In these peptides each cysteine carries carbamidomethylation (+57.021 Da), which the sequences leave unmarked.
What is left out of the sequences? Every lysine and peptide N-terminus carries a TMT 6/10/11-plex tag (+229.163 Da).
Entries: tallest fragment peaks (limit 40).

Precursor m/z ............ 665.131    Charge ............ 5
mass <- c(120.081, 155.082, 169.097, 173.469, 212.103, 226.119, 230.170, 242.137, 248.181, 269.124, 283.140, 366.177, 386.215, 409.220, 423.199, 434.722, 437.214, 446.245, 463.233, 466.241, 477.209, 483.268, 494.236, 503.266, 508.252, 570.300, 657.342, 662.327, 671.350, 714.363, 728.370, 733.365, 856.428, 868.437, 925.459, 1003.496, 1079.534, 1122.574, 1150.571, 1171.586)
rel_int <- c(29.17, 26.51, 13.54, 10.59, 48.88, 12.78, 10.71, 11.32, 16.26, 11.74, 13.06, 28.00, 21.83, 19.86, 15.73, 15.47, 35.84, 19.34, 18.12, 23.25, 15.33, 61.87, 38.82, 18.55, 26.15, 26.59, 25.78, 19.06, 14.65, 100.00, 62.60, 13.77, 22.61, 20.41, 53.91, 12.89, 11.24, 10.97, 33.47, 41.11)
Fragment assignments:
386.215 y4+
483.268 y5+ +P
242.137 y5++
570.300 y6+ +S
671.350 y7+ +T
728.370 y8+ +G
856.428 y9+ +Q
1003.496 y10+ +F
1171.586 y12+ +PA
446.245 b2+ +TD
503.266 b3+ +G
657.342 b5+ +PG
714.363 b6+ +G
868.437 b8+ +PG
925.459 b9+ +G
1079.534 b11+ +PG
1150.571 b12+ +A
466.241 y5-NH3+
1122.574 a12+
155.082 GP internal
169.097 AP internal
212.103 PN internal
226.119 PGA internal
269.124 GPN internal
283.140 PNA internal
366.177 PGGPG internal
423.199 PGGPN internal
437.214 PGGPGA internal
494.236 PGGPNA internal
120.081 F immonium
230.170 tag ion
Sequence: TDGPGGPGGPGAPGGPGAAPGGPNAPAFQGTSPPGGR, probability 90%
Matched intensity: 85% | Backbone bonds with an ion: 16 of 36 | From protein: LisH domain-containing protein (CTHT_0047260, G0S9V0) | Organism: Chaetomium thermophilum | Residues whose order the peaks leave open: T1-D2, P4-G5, P7-G8, P10-G11, P13-A25, P26-A27, P34-R37

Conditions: Species sampled: Thermochaetoides thermophila. Sample conditions: strain: CGMCC 3.17990; material: mycelium; medium: CCM medium; time: 3 days growth; temperature: 30, 50 and 55 °C mixed in one TMT set; fraction: 3. The enzyme used for digestion was trypsin. Peptides were fragmented with HCD and the spectra were recorded on Q Exactive Plus.